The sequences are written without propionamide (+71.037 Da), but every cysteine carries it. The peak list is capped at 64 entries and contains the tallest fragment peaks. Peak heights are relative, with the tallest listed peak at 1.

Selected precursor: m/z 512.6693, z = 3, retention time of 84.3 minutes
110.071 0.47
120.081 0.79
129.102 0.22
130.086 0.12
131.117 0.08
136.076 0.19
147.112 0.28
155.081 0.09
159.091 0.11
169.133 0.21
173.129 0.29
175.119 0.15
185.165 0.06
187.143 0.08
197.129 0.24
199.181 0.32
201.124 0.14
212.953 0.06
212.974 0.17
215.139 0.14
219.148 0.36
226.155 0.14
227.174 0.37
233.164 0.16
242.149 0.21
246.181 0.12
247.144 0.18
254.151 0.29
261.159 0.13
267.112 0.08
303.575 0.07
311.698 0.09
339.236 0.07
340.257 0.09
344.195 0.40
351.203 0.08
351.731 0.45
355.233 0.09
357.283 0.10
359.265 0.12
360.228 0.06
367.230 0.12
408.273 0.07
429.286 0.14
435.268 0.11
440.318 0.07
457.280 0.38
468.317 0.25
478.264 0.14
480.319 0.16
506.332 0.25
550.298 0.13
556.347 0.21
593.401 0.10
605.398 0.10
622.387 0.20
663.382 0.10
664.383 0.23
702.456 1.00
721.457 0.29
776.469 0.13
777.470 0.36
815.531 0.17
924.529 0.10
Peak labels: imm F 120.081; y(1)-H2O 129.102; y(1)-NH3 130.086; y(1) 147.112; a(2) 199.181; b(2) 227.174; y(2) 246.181; PGV internal 254.151; b(3) 340.257; PVF internal 344.195; y(6)++ 351.731; LLQ internal 355.233; y(3) 359.265; y(7)++ 408.273; LPVF internal 457.280; b(4) 468.317; y(4) 506.332; PVFLV internal 556.347; y(5) 605.398; b(6) 622.387; y(6) 702.456; b(7) 721.457; y(7) 815.531
Best hit: LLLQPGVLPVFLVK
ID confidence: 99%
Modifications: none | Precursor error: +0.6 ppm | Share of listed intensity explained: 52% | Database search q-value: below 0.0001 | From protein: Organic cation transporter-like protein 2 (SLC22A18, A0AAA9TLE3) | Species: Bos taurus
Looks chimeric with: VFILDLFR, charge 2, m/z 511.81; its peaks: y(1) 175.119; b(2) 247.144; b(3) 360.228; y(3) 435.268; y(4) 550.298; y(5) 663.382; y(6) 776.469

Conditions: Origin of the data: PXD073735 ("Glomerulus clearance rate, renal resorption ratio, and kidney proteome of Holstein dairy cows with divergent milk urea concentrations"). Sample origin: Bos taurus. Recorded for this sample: strain: German Holstein; material: kidney cortex and medulla; medium: total mixed ration, 15% crude protein. The peptides come from proteins digested with trypsin. The peptides were measured on Q Exactive HF.